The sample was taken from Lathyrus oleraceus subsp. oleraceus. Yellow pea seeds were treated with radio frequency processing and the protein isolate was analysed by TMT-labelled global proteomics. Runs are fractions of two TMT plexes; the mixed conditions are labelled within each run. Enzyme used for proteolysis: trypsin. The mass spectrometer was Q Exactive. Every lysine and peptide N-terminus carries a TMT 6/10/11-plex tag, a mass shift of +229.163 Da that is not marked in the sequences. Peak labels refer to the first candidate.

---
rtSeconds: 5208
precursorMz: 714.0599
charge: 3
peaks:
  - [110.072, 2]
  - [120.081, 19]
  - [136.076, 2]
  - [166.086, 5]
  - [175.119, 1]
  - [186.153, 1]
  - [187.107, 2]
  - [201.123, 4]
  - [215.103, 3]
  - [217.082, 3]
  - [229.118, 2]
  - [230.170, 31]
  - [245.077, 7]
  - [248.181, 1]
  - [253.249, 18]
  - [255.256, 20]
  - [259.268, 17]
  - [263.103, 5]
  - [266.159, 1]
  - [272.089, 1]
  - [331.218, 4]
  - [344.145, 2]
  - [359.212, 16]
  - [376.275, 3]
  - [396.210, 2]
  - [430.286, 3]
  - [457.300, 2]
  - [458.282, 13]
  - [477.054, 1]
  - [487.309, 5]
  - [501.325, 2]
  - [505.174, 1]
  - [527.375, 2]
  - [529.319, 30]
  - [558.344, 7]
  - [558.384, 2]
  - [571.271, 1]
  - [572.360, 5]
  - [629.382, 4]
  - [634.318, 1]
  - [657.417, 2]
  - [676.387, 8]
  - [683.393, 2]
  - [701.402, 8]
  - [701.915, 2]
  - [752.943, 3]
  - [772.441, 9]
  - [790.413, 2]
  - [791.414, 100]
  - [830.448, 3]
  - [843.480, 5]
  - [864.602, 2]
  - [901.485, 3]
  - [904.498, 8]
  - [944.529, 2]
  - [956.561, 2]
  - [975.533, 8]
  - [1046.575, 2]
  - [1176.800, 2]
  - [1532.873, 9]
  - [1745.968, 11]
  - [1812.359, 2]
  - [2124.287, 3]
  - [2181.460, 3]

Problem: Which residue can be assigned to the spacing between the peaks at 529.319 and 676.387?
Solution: Gap: 147.068 | Match: phenylalanine (F) | Residue mass: 147.068

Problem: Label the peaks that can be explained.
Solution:
y1 +F 166.086
b1 +E 359.212
b2 +V 458.282
b3 +A 529.319
b4 +F 676.387
b5 +D 791.414
b6 +I 904.498
b7 +A 975.533
b8 +A 1046.575
b10 +EK 1532.873
a1 331.218
a2 430.286
a3 501.325
internal-VD-CO 187.107
internal-DI-CO 201.123
internal-VD 215.103
internal-DE-CO 217.082
internal-DI 229.118
internal-DE 245.077
internal-FD 263.103
internal-VDE 344.145
internal-EK 487.309
internal-AEK 558.344
internal-KVD 572.360
internal-AAEK 629.382
internal-AEKV 657.417
internal-EKVD 701.402
Imm-F 120.081
tag ion 230.170

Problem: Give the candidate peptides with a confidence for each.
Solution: EVAFDIAAEKVDEVF (99%)

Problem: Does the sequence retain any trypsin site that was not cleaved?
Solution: Missed cleavages: 1; C-terminal to K10.

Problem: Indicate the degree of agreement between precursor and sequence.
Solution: The calculated value is m/z 714.0575, and the resulting error is +3.4 ppm.

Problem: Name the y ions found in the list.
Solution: y1.